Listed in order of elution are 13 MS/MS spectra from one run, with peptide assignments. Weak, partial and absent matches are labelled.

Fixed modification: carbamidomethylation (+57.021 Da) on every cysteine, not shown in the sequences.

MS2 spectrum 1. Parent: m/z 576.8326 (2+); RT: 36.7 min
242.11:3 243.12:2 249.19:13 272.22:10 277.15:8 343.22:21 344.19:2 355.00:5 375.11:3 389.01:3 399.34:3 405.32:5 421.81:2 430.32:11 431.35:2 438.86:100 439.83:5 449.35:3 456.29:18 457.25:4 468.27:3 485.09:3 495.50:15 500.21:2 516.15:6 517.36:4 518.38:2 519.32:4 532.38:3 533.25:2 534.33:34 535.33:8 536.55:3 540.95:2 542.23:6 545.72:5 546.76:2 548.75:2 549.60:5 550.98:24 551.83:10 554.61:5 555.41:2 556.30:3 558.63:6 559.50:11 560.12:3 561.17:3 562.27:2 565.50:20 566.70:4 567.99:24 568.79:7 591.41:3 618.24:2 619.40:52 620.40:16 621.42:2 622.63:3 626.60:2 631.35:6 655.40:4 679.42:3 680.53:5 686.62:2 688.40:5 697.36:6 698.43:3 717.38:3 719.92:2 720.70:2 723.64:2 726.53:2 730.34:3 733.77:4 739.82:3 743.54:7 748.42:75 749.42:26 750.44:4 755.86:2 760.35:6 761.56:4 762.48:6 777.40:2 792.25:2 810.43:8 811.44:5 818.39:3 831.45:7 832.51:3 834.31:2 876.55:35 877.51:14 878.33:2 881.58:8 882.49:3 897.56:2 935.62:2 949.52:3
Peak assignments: a2 at 249.19; y2 at 272.22; b2 at 277.15; y3 at 343.22; b3 at 405.32; y7++ at 438.86; y4 at 456.29; y4 isotope at 457.25; y8++ at 495.50; b4 at 534.33; b4 isotope at 535.33; precursor-H2O++ at 567.99; y5 at 619.40; y5 isotope at 620.40; b5-H2O at 679.42; b5 at 697.36; b5 isotope at 698.43; y6 at 748.42; y6 isotope at 749.42; b6 at 810.43; b6 isotope at 811.44; y7 at 876.55; y7 isotope at 877.51; b7 at 881.58; b7 isotope at 882.49
Best hit: YIKEYLAPR 0.50; YLKEYLAPR 0.50
The I/L forms fit the peaks equally well.

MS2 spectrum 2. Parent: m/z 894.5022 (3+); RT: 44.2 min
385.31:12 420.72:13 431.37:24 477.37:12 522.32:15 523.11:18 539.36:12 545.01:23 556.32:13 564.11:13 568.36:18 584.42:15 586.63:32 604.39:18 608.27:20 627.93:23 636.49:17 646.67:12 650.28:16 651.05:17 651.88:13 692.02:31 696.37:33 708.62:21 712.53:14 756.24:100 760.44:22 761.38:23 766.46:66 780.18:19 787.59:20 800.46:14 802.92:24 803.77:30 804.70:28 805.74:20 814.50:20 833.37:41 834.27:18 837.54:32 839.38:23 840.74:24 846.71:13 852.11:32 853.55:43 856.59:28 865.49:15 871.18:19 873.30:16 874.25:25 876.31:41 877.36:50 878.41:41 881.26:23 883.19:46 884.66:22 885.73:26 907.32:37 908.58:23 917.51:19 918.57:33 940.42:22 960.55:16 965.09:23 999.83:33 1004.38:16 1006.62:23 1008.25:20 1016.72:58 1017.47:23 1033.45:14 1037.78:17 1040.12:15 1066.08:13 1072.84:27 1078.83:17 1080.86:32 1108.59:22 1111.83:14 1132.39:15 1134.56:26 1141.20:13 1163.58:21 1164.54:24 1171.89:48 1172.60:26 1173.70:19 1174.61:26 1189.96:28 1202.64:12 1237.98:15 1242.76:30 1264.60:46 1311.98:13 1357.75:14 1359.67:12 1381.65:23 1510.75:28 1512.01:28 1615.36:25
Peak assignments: b4 at 385.31; b5 at 522.32; b11++ at 586.63; y12++ or b18+++ at 651.05; y14++ at 756.24; y8 at 803.77; b8-H2O at 846.71; y16++ or b16-H2O++ at 874.25; b16++ at 883.19; y9 at 917.51; b17++ at 940.42; y10 at 1016.72; b10 at 1072.84; y20++ at 1080.86; b11 at 1171.89
Best hit: VVADHKLTAHVPLHFVNAENSVGVK 0.99
Error: +14.9 ppm; Share of listed intensity explained: 20%; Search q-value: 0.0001

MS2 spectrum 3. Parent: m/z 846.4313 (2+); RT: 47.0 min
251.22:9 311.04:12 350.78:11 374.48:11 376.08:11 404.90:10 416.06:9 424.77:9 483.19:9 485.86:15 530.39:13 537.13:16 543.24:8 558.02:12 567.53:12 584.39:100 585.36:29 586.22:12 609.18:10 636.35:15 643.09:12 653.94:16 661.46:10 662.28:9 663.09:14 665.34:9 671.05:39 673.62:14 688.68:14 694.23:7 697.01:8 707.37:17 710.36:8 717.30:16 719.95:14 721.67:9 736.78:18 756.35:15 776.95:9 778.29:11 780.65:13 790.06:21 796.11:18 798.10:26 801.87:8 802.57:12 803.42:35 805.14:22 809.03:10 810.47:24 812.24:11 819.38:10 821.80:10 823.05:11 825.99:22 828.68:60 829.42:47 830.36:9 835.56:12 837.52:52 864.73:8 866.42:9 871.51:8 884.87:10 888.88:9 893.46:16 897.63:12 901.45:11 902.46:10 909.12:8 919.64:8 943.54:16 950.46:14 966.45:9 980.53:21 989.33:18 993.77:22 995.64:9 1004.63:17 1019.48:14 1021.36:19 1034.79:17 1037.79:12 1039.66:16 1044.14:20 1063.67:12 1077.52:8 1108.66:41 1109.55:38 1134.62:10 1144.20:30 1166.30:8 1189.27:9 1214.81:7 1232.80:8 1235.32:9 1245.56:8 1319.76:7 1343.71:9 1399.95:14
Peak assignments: y5 at 584.39; y5 isotope at 585.36; b6 at 671.05; y7 at 756.35; precursor-H2O++ at 837.52; y8 at 893.46; y9 at 950.46; y10 at 1021.36; b11 at 1108.66; y11 at 1134.62
Best hit: EEADILAGHGDPAQLR 0.50; EEADLLAGHGDPAQLR 0.50
The I/L forms fit the peaks equally well.

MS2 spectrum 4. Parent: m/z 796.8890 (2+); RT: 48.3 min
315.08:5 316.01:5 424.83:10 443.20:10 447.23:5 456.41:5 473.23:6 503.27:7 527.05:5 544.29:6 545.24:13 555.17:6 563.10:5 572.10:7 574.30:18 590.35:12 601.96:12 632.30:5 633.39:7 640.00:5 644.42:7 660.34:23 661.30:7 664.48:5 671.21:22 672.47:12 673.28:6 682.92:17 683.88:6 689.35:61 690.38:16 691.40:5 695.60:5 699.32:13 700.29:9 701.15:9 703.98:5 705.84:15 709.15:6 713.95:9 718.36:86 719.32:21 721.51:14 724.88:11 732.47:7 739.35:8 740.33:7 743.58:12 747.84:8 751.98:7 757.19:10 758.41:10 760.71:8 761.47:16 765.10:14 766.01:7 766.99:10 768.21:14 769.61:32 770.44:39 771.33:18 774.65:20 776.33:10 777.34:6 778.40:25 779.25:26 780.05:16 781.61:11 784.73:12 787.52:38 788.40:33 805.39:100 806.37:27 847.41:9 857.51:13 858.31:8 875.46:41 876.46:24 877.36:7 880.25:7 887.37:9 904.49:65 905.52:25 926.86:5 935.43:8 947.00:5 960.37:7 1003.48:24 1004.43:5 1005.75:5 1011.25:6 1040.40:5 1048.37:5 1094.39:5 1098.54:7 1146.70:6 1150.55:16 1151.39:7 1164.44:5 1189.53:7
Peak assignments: b4 at 315.08; b5 at 443.20; b6 at 590.35; b7 at 689.35; b7 isotope at 690.38; y13++ at 703.98; y6 at 718.36; y6 isotope at 719.32; y14++ at 739.35; b8-H2O at 770.44; b8-H2O isotope at 771.33; precursor-H2O++ at 787.52; y7 at 805.39; y7 isotope at 806.37; a9 at 847.41; b9-H2O at 857.51; b9-H2O isotope at 858.31; b9 at 875.46; b9 isotope at 876.46; y8 at 904.49; y8 isotope at 905.52; y9 at 1003.48; y9 isotope at 1004.43; y10 at 1150.55; y10 isotope at 1151.39; b12 at 1189.53
Best hit: DAGAQFVVSPGCTQR 0.99
Error: +13.9 ppm; Share of listed intensity explained: 48%; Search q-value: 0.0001

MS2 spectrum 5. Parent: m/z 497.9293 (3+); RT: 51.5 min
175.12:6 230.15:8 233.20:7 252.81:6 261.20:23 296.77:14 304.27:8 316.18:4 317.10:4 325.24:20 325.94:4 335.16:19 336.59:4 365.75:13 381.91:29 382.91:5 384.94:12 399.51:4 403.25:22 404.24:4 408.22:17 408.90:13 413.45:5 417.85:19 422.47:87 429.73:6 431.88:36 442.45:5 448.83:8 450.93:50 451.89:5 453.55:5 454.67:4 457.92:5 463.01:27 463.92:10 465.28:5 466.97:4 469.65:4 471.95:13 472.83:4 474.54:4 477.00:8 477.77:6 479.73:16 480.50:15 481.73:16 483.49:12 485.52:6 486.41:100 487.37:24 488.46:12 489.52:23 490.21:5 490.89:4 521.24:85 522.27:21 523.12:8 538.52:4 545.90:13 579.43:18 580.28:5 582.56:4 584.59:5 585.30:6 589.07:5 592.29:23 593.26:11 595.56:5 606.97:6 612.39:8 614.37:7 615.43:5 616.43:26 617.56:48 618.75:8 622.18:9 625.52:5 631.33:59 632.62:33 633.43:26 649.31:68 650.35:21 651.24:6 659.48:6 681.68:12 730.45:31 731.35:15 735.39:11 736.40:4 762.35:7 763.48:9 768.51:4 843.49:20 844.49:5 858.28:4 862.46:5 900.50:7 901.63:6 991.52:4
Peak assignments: y1 at 175.12; a2 at 233.20; b2 at 261.20; y4++ at 296.77; y5++ at 325.24; y2 at 335.16; b6++ at 365.75; y6++ at 381.91; b7++ at 422.47; b8++ at 450.93; b9++ at 486.41; y3 at 521.24; y3 isotope at 522.27; b10++ at 579.43; y4 at 592.29; y4 isotope at 593.26; y10++ at 616.43; y5-H2O at 631.33; y5 at 649.31; y5 isotope at 650.35; b11++ at 659.48; b6 at 730.45; b6 isotope at 731.35; y6 at 762.35; b7 at 843.49; b7 isotope at 844.49; b8 at 900.50
Best hit: FIRPSELGAWCR 0.99
Error: +13.9 ppm; Share of listed intensity explained: 53%; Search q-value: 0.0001

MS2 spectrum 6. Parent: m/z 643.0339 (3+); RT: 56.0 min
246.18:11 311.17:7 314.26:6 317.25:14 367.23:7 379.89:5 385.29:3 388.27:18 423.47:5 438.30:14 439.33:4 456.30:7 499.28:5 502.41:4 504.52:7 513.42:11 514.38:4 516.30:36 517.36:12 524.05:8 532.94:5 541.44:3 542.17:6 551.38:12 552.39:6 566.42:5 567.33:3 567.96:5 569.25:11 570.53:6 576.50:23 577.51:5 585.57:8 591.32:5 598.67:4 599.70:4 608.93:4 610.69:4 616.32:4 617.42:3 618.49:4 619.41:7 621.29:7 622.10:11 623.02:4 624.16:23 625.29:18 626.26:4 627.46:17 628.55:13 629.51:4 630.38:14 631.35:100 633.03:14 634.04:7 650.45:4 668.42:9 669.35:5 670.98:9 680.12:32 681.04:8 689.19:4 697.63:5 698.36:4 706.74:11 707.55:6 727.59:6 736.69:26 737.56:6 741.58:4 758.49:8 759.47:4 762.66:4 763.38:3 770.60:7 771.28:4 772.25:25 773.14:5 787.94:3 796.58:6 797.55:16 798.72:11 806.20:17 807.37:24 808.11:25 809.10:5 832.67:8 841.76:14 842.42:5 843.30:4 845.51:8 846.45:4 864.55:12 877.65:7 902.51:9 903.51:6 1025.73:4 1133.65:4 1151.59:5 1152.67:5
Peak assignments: y2 at 246.18; b3 at 314.26; y3 at 317.25; b4-H2O at 367.23; b4 at 385.29; y4 at 388.27; b5-H2O at 438.30; b5-H2O isotope at 439.33; b5 at 456.30; y10++ at 502.41; b10++ at 513.42; y5 at 516.30; y5 isotope at 517.36; b6-H2O at 551.38; b6-H2O isotope at 552.39; y11++ at 566.42; b6 at 569.25; b12-H2O++ or y17+++ at 576.50; b12++ at 585.57; y12++ at 630.38; b13-H2O++ at 633.03; b7-H2O at 650.45; b7 at 668.42; b7 isotope at 669.35; y13-H2O++ at 670.98; y13++ at 680.12; b14++ at 706.74; y14++ at 736.69; y7 at 758.49; y7 isotope at 759.47; y15++ at 772.25; b8 at 796.58; b16++ at 806.20; y16++ at 807.37; b17++ at 841.76; y8 at 845.51; y8 isotope at 846.45; y9 at 902.51; y9 isotope at 903.51; b10 at 1025.73
Best hit: EAIAALVKQTGSIEQAAAR 0.99
Error: +13.7 ppm; Share of listed intensity explained: 49%; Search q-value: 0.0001

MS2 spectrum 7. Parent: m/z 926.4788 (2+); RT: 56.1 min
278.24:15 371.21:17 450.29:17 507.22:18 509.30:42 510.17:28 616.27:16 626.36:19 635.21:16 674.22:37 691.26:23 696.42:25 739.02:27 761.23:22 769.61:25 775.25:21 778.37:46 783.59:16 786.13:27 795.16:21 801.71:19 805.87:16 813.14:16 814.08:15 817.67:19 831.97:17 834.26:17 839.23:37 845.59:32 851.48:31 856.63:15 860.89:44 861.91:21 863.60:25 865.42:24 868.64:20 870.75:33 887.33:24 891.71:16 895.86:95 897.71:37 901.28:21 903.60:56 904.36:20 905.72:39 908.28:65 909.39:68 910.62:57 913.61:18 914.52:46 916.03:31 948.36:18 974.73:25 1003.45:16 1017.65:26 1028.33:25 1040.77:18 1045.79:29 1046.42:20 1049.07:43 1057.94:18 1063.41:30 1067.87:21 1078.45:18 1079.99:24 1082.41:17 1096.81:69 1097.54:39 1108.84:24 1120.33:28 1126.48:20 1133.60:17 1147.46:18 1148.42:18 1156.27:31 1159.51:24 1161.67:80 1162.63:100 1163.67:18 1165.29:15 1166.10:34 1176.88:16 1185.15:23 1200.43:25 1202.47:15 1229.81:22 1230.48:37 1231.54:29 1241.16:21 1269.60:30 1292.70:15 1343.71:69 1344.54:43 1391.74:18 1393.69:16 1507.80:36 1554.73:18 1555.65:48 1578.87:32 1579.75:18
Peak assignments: y4 at 509.30; b6 at 691.26; y12++ at 696.42; y7 at 856.63; b10 at 1159.51; y10 at 1161.67; b11 at 1230.48; b11 isotope at 1231.54; b12 at 1343.71; b12 isotope at 1344.54; y12 at 1391.74; y13 at 1554.73
Best hit: AIIYDDPAHYAIYAQK 0.90
Error: +12.3 ppm; Share of listed intensity explained: 15%; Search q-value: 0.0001

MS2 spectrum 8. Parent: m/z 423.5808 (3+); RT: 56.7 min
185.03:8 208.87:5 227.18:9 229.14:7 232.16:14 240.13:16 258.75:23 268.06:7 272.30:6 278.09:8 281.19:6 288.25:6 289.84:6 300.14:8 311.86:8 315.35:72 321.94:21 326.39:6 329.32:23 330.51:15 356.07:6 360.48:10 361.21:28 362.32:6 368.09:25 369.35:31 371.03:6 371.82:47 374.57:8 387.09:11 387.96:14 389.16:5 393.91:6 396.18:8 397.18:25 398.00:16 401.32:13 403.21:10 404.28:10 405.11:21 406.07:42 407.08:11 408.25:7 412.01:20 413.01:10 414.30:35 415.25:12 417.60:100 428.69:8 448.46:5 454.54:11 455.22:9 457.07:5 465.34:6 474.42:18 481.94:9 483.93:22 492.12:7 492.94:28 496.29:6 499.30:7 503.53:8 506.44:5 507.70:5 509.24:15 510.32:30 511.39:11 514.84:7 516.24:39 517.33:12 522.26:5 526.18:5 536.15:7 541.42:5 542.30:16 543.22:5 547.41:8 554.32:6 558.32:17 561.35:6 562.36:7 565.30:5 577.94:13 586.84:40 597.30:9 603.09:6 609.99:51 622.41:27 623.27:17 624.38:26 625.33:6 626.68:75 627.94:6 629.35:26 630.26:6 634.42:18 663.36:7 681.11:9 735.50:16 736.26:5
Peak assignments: y2 at 232.16; y5++ at 315.35; y3 at 369.35; y6++ at 371.82; b4-H2O at 396.18; b4 at 414.30; b4 isotope at 415.25; precursor-H2O+++ at 417.60; y8++ at 492.94; y4 at 516.24; y4 isotope at 517.33; y9++ at 542.30; y5 at 629.35; y5 isotope at 630.26
Best hit: QGVELLLFHGR 0.99
Error: +13.3 ppm; Share of listed intensity explained: 29%; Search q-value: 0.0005

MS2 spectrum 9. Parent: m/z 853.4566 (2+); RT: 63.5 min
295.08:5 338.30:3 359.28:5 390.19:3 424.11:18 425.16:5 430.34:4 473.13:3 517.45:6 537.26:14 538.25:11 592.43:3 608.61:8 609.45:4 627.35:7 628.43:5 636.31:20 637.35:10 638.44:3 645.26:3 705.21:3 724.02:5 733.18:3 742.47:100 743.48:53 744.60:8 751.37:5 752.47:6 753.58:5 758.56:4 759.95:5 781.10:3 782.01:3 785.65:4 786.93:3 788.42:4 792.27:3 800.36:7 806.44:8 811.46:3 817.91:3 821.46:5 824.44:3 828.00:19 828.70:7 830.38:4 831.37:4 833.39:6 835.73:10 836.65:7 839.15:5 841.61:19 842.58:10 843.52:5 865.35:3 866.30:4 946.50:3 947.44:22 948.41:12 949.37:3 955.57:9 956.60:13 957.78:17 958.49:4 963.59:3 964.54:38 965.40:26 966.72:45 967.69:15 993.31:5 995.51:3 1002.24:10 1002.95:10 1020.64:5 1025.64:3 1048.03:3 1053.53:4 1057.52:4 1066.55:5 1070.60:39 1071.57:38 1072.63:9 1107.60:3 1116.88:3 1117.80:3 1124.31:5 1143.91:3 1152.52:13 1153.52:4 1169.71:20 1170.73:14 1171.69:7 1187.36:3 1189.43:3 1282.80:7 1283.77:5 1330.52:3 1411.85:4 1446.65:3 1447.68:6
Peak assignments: b2 at 295.08; y3 at 359.28; b3 at 424.11; b3 isotope at 425.16; y4 at 430.34; y5 at 517.45; b4 at 537.26; b5 at 636.31; b5 isotope at 637.35; y7 at 742.47; y7 isotope at 743.48; b6 at 751.37; y8 at 841.61; y8 isotope at 842.58; b7 at 865.35; b8-H2O at 946.50; b8-NH3 at 947.44; b8-NH3 isotope at 948.41; y9 at 955.57; b8 at 964.54; b8 isotope at 965.40; y10-NH3 at 1053.53; y10 at 1070.60; y11 at 1169.71; y11 isotope at 1170.73; y12 at 1282.80; y12 isotope at 1283.77; b12-NH3 at 1330.52; y13 at 1411.85; b13 at 1446.65
Best hit: M(+15.99)FELVDNVPQSAVIK 0.99
Error: +13.5 ppm; Share of listed intensity explained: 51%; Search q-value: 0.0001

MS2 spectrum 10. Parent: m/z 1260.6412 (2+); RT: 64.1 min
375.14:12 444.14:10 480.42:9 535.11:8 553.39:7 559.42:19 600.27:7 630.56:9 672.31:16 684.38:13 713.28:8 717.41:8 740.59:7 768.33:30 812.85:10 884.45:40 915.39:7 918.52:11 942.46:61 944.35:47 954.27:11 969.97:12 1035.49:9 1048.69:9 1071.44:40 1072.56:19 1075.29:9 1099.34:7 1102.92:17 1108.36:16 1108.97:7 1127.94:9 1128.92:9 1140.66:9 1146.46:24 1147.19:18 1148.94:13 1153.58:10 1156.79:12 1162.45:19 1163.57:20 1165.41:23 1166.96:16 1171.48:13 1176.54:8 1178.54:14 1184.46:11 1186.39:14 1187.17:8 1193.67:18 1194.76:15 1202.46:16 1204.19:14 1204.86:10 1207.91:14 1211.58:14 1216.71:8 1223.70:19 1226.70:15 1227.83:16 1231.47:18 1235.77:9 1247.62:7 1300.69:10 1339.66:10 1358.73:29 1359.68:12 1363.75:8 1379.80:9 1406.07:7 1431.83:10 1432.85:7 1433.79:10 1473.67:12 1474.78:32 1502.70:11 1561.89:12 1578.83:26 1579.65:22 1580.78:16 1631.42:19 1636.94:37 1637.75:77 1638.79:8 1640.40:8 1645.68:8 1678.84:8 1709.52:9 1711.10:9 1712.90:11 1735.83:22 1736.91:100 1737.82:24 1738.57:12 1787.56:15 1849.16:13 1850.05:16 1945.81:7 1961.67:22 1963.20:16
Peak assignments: y3 at 375.14; b4 at 444.14; b5 at 559.42; b6 at 672.31; y6 at 717.41; b7-NH3 at 768.33; b8 at 884.45; y9 at 942.46; y10 at 1071.44; y10 isotope at 1072.56; b10 at 1162.45; y11 at 1184.46; y13 at 1358.73; y13 isotope at 1359.68; b13-H2O at 1431.83; y14 at 1473.67; b14 at 1578.83; b14 isotope at 1579.65; y15 at 1636.94; y16 at 1735.83
Best hit: TKVDDLIVYDSSIEGPANIDEAR 0.99
Error: +11.4 ppm; Share of listed intensity explained: 28%; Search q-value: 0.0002

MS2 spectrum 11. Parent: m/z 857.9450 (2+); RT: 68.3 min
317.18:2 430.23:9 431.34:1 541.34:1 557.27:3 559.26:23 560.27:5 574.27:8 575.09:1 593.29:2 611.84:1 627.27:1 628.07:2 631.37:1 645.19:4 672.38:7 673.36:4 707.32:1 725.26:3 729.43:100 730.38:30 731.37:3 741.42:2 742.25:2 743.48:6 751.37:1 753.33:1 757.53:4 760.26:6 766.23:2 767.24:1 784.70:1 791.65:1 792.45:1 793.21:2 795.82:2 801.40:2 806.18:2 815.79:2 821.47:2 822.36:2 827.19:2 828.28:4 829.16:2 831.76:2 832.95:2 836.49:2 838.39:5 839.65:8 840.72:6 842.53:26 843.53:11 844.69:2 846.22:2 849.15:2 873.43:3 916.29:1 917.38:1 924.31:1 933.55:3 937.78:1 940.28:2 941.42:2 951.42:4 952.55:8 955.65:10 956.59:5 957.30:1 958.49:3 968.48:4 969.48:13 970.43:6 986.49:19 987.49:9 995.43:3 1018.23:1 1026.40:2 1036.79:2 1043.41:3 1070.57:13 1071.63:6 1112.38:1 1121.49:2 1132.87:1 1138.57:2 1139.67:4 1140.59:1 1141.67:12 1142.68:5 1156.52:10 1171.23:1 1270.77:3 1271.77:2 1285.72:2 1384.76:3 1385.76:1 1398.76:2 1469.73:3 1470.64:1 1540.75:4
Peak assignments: y3 at 317.18; y4 at 430.23; y4 isotope at 431.34; b5-NH3 at 557.27; y5 at 559.26; y5 isotope at 560.27; b5 at 574.27; b5 isotope at 575.09; b6-NH3 at 628.07; b6 at 645.19; y6 at 672.38; y6 isotope at 673.36; y7 at 729.43; y7 isotope at 730.38; y14++ at 757.53; b7 at 760.26; y8 at 842.53; y8 isotope at 843.53; b8 at 873.43; y9 at 955.65; y9 isotope at 956.59; a9 at 958.49; b9-H2O at 968.48; b9-NH3 at 969.48; b9-NH3 isotope at 970.43; b9 at 986.49; b9 isotope at 987.49; b10-NH3 at 1026.40; b10 at 1043.41; y10 at 1070.57; y10 isotope at 1071.63; y11 at 1141.67; y11 isotope at 1142.68; b11 at 1156.52; y12 at 1270.77; y12 isotope at 1271.77; b12 at 1285.72; y13 at 1384.76; y13 isotope at 1385.76; b14 at 1469.73; b14 isotope at 1470.64; b15 at 1540.75
Best hit: SNENEADLIGLELAAR 0.99
Error: +12.9 ppm; Share of listed intensity explained: 75%; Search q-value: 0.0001

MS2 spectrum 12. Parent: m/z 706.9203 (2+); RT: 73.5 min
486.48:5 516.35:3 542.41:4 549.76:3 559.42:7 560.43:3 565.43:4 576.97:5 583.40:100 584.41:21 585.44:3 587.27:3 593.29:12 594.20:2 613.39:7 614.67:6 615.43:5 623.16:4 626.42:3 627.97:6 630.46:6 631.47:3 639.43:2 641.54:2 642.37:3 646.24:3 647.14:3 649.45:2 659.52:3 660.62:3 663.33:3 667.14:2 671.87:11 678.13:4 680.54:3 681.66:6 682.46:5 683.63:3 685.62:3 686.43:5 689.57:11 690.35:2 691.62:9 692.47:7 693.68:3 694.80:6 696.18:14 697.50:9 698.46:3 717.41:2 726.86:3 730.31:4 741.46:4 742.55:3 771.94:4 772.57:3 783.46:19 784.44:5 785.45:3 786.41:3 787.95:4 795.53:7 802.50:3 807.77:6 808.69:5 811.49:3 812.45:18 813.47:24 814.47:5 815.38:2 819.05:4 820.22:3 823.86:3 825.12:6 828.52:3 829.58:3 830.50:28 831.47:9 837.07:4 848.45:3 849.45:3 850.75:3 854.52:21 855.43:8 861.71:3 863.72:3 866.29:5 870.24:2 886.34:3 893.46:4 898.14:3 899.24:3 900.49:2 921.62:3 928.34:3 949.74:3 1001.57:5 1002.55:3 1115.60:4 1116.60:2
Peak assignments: b5-NH3 at 542.41; b5 at 559.42; b5 isotope at 560.43; y5 at 583.40; y5 isotope at 584.41; b6-NH3 at 613.39; b6 at 630.46; b6 isotope at 631.47; y12++ at 671.87; b7 at 717.41; y7 at 783.46; y7 isotope at 784.44; b8-H2O at 812.45; b8-NH3 at 813.47; b8-NH3 isotope at 814.47; b8 at 830.50; b8 isotope at 831.47; y8 at 854.52; y8 isotope at 855.43; y9 at 1001.57; y9 isotope at 1002.55; y10 at 1115.60; y10 isotope at 1116.60
Best hit: ALLNFASLPPEIK 0.99
Error: +13.1 ppm; Share of listed intensity explained: 50%; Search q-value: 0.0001

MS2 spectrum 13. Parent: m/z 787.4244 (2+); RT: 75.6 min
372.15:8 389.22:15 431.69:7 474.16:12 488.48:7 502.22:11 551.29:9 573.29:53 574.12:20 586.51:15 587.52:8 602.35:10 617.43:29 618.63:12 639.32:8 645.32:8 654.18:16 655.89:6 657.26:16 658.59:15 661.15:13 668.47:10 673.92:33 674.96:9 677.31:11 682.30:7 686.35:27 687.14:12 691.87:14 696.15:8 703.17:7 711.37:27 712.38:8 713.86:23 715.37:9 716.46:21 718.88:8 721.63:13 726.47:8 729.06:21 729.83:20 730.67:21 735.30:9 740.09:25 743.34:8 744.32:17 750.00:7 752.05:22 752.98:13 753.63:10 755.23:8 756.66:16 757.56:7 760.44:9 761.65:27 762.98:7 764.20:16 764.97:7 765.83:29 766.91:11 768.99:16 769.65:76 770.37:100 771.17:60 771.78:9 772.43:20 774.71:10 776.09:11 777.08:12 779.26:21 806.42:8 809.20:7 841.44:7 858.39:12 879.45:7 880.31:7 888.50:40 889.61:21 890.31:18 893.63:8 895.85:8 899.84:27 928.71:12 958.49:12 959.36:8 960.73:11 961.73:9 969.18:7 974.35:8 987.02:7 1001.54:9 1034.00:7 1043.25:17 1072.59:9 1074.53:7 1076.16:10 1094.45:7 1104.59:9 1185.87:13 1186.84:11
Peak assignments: y3 at 389.22; b5 at 502.22; b6 at 573.29; b6 isotope at 574.12; y5 at 617.43; b7 at 686.35; y6 at 716.46; b8-NH3 at 770.37; b9-NH3 at 841.44; b9 at 858.39; y8 at 888.50; y8 isotope at 889.61; y9 at 1001.54; y10 or b11 at 1072.59
Best hit: (-17.03)-QGEGFAITAVDLTLR 0.99
Error: +12.4 ppm; Share of listed intensity explained: 24%; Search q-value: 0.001

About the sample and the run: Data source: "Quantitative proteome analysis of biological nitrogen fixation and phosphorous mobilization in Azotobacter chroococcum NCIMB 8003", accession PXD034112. Label-free quantitative proteomics of the free-living diazotroph Azotobacter chroococcum grown under nitrogen-fixing (diazotrophic) and/or phosphorus-mobilizing conditions. Cells were sampled at matched growth and consumption rates to compare proteome changes between conditions. The dataset was later reanalysed to test how statistical methods affect functional enrichment. Cells washed in phosphate buffer, sonicated, proteins precipitated with 2D Clean-Up kit, resuspended in urea buffer; label-free LC-MS/MS on Orbitrap Fusion. Sample details: organism: Azotobacter chroococcum; strain: NCIMB 8003; material: cells. Enzymatic digestion was performed using trypsin. Acquisition details: instrument Orbitrap Fusion, fragmentation CID. Fragment tolerance: 0.5 m/z.